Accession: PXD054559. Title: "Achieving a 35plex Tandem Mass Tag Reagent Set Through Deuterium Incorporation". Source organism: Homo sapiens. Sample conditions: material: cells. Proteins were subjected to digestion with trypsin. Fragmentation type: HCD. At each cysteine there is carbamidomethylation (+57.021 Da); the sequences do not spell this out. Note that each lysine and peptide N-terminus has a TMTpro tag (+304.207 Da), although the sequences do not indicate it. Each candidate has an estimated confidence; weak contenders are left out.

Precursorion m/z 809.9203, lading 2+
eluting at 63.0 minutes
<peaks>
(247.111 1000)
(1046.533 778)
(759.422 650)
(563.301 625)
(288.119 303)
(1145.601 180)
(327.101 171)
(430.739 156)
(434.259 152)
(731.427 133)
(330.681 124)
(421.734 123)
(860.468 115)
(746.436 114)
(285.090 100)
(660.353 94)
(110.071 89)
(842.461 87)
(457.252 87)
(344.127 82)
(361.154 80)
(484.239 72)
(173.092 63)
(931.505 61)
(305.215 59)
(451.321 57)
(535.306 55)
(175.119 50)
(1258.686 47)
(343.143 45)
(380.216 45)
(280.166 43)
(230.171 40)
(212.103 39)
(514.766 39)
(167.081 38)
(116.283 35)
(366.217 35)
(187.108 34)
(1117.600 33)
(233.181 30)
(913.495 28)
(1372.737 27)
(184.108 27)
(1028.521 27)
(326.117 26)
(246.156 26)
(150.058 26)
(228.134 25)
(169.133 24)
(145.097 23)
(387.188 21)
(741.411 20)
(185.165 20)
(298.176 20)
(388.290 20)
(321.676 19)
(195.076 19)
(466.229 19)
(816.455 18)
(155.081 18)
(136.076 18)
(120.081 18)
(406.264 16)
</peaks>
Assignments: 150.058 is y1 +M, 247.111 is y2 +P, 361.154 is y3 +N, 434.259 is b1 +E, 563.301 is b2 +E, 660.353 is b3 +P, 759.422 is b4 +V, 860.468 is b5 +T, 931.505 is b6 +A, 1046.533 is b7 +D, 1145.601 is b8 +V, 1258.686 is b9 +I, 1372.737 is b10 +N, 343.143 is y3-H2O, 344.127 is y3-NH3, 741.411 is b4-H2O, 842.461 is b5-H2O, 913.495 is b6-H2O, 1028.521 is b7-H2O, 406.264 is a1, 535.306 is a2, 731.427 is a4, 1117.600 is a8, 145.097 is internal TA-CO, 155.081 is internal TA-H2O, 173.092 is internal TA, 184.108 is internal NP-CO, 212.103 is internal NP, 228.134 is internal IN, 280.166 is internal PVT-H2O, 288.119 is internal TAD, 298.176 is internal PVT, 387.188 is internal VTAD, 484.239 is internal PVTAD, 305.215 is whole tag
Rank 1: EEPVTADVINPM
Conf.: 99%
Other candidates: none
Molecular formula: C64[13C]7H116N14[15N]2O24S
Monoisotopic mass: 1617.8245 Da
Precursor mass error: +1.0 ppm
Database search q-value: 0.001
Protein: U4/U6.U5 tri-snRNP-associated protein 1 (SART1, O43290)
Location: 148-159
Species: Homo sapiens
Neutral mass: 1617.826 Da
Specificity: one end was not made by the enzyme
Residues the ladder does not order: none